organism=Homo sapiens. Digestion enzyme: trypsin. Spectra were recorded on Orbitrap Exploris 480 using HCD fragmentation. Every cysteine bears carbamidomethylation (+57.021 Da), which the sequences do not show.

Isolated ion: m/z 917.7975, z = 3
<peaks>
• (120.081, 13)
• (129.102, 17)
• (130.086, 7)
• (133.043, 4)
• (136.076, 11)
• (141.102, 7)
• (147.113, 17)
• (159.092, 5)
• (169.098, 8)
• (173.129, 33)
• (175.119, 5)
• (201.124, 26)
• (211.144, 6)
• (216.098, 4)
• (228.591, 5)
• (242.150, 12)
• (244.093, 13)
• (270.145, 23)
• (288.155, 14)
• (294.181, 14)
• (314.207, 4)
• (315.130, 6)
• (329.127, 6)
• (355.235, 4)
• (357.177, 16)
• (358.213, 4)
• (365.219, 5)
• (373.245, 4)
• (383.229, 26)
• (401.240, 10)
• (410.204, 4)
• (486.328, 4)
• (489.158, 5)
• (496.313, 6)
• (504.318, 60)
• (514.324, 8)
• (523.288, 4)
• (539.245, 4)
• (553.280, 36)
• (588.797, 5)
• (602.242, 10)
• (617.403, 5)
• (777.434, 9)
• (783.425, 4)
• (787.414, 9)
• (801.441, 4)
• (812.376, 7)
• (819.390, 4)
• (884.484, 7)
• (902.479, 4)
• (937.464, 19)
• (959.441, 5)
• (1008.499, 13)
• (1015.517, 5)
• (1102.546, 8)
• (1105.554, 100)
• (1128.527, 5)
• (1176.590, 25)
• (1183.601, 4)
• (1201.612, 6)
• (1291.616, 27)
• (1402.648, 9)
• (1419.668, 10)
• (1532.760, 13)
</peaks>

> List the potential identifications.
SLSLLSAETMSVLQDAPACCLPLFK 0.99

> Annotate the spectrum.
120.081 F immonium, 129.102 y1-H2O, 130.086 y1-NH3, 133.043 C(cam) immonium, 141.102 AP-CO internal, 147.113 y1, 169.098 AP internal, 173.129 a2, 201.124 b2, 211.144 LP internal, 216.098 QD-CO internal, 242.150 LQ internal, 244.093 QD internal, 270.145 b3-H2O, 288.155 b3, 294.181 y2, 314.207 LSL internal, 315.130 QDA internal, 329.127 PAC internal, 357.177 LQD internal, 358.213 PLF internal, 373.245 a4, 383.229 b4-H2O, 401.240 b4, 486.328 a5, 489.158 PACC internal, 496.313 b5-H2O, 504.318 y4, 514.324 b5, 553.280 y9 2+, 588.797 y10 2+, 602.242 PACCL internal, 617.403 y5, 777.434 y6, 783.425 b8-H2O, 801.441 b8, 902.479 b9, 937.464 y7, 1008.499 y8, 1015.517 b10-H2O, 1102.546 b11-H2O, 1105.554 y9, 1176.590 y10, 1201.612 b12-H2O, 1291.616 y11, 1402.648 y12-NH3, 1419.668 y12, 1532.760 y13

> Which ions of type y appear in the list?
y1, y2, y4, y5, y6, y7, y8, y9, y10, y11, y12 and y13.

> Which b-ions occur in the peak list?
b2, b3, b4, b5, b8 and b9.

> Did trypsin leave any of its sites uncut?
Missed sites: 0.